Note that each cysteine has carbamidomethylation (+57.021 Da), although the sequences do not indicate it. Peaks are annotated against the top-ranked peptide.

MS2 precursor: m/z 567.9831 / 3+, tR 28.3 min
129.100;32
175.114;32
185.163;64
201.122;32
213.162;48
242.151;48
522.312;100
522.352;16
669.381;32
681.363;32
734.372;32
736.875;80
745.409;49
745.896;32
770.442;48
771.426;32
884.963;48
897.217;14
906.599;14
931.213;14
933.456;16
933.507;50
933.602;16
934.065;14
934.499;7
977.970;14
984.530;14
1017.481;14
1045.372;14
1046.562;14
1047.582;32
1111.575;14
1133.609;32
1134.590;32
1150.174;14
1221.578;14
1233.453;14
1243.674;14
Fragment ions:
ion	m/z
y4	522.312
y5	669.381
y6	770.442
y7	933.507
y8	1046.562
y9	1133.609
y11++	681.363
b2	213.162
y12-NH3++	736.875
a2	185.163
internal IS	201.122
internal IQ	242.151
Candidate sequences: {"VIQDISLYTFPHLR": "99%"}
Modifications: none; Elemental formula: C80H124N20O21; Precursor error: +1.5 ppm; Share of listed intensity explained: 51%; Bonds covered: 8 of 13; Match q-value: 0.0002; Neutral mass: 1700.927 Da; Order not fixed by the main ion series: V1-I2, D4-I5, P11-R14

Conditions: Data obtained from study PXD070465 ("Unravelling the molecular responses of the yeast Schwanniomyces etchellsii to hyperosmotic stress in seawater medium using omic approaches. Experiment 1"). The sample: organism: Schwanniomyces etchellsii; strain: CECT 11406; material: yeast cells. For digestion, trypsin was used. Run on TripleTOF 6600+.